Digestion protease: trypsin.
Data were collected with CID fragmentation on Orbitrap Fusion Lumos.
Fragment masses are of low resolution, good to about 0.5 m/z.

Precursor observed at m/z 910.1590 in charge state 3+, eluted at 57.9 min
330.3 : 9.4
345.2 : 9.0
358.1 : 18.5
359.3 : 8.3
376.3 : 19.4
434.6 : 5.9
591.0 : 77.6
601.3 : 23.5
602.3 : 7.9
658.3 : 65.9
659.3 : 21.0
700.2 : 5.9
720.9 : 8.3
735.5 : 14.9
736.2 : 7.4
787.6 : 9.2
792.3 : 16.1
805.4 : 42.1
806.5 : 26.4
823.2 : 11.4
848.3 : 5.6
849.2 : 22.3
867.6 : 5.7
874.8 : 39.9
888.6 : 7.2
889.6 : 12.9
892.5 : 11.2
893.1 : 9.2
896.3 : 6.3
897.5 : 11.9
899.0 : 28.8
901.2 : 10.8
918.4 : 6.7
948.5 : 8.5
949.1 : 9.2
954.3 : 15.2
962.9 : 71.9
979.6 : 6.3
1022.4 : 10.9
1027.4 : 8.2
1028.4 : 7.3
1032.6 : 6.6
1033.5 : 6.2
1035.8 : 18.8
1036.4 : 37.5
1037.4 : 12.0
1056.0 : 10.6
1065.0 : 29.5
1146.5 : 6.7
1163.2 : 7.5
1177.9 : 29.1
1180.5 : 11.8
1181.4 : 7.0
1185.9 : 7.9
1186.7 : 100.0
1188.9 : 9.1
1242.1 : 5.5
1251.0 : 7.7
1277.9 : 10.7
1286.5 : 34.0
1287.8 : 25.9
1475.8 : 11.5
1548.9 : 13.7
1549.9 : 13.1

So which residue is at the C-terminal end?
Lysine, i.e. K.

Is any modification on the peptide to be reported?
Yes, the peptide has a TMT 6/10/11-plex tag on the N-terminus and a TMT 6/10/11-plex tag on K20.

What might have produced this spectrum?
[+229.1629]-QPQQRPTDMSALNNLFGPQK[+229.1629]
Confidence: 99%

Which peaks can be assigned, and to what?
- 376.3: y1+
- 601.3: y3+
- 658.3: y4+
- 805.4: y5+
- 918.4: y6+
- 1032.6: y7+
- 1146.5: y8+
- 1548.9: y12+
- 1185.9: y19++
- 358.1: b1+
- 867.6: b5+
- 1180.5: b8+
- 591.0: b8++
- 735.5: b11++
- 792.3: b12++
- 962.9: b15++
- 1036.4: b16++
- 1056.0: b17-NH3++ or b17-H2O++
- 602.3: y3+ 13C
- 659.3: y4+ 13C
- 806.5: y5+ 13C
- 1181.4: b8+ 13C
- 1549.9: y12+ 13C

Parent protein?
SCY1-like protein 2 (Scyl2, Q8CFE4), residues 829 to 848.

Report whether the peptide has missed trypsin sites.
None present.